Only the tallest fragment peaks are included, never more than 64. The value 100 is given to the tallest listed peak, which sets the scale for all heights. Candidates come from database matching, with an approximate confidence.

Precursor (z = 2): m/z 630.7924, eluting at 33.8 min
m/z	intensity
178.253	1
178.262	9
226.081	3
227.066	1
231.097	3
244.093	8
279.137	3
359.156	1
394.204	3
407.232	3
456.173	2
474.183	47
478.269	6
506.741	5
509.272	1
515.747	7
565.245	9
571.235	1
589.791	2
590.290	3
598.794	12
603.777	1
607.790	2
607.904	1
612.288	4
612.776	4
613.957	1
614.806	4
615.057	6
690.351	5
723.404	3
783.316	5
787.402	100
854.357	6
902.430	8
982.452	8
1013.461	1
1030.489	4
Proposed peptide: TEQDPPDAKM[Oxidation]L
Conf.: near certain, 99%
PTMs: oxidation on M10
Molecular formula: C52H85N13O21S
Error: -0.1 ppm
Matched intensity: 86%
Cleavages seen: 8 of 10
Neutral mass: 1259.570 Da
Interpreted peaks:
231.10,b2
244.09,QD internal
279.14,y2
359.16,b3
394.20,y7 2+
407.23,y3
456.17,b4-H2O
474.18,b4
478.27,y4
506.74,y9-H2O 2+
509.27,PPDAK internal
515.75,y9 2+
565.25,b10 2+
571.24,b5
598.79,precursor-CH4SO 2+
690.35,y6
723.40,y7-CH4SO
783.32,b7
787.40,y7
854.36,b8
902.43,y8
982.45,b9
1013.46,y9-NH3
1030.49,y9

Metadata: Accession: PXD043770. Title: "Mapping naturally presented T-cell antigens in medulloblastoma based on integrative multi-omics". The sample derives from Homo sapiens. Recorded for this sample: material: brain tumor tissue; clinical group: medulloblastoma; extract: HLA class I immunoprecipitation (W6/32). No protease was used to prepare these peptides. The spectra come from Orbitrap Fusion Lumos, and fragmentation was by CID.